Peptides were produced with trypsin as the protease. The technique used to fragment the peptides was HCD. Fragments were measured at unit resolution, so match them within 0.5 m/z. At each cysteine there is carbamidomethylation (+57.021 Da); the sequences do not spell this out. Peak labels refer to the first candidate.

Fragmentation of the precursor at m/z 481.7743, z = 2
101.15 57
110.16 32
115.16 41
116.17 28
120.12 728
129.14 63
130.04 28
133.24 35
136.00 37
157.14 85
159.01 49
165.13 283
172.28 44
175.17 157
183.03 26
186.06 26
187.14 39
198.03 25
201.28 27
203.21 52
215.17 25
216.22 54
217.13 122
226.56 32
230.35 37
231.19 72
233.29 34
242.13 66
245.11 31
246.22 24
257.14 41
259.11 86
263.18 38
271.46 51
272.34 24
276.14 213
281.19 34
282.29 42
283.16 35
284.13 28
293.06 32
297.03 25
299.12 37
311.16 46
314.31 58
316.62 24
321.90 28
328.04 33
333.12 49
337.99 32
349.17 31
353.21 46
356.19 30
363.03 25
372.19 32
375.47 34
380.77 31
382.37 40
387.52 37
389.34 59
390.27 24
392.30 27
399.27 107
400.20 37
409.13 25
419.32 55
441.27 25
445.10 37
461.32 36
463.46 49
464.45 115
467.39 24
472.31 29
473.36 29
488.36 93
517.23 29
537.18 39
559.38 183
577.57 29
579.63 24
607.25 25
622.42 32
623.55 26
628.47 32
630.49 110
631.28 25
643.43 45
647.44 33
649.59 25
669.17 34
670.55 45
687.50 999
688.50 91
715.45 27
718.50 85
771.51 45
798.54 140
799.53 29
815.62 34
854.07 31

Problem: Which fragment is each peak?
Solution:
- y1 +R, 175.17
- y3 +TL, 389.34
- y4 +V, 488.36
- y5 +A, 559.38
- y6 +A, 630.49
- y7 +G, 687.50
- y8 +Q, 815.62
- b2 +FQ, 276.14
- b3 +G, 333.12
- y1-H2O, 157.14
- y8-NH3, 798.54
- y8-H2O 2+, 399.27
- b2-NH3, 259.11
- y7 iso1, 688.50
- y8-NH3 iso1, 799.53

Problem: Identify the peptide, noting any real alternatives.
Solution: FQGAAVTLR, probability 99%

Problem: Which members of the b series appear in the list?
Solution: b2 and b3.

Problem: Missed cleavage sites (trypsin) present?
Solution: Missed cleavages: none.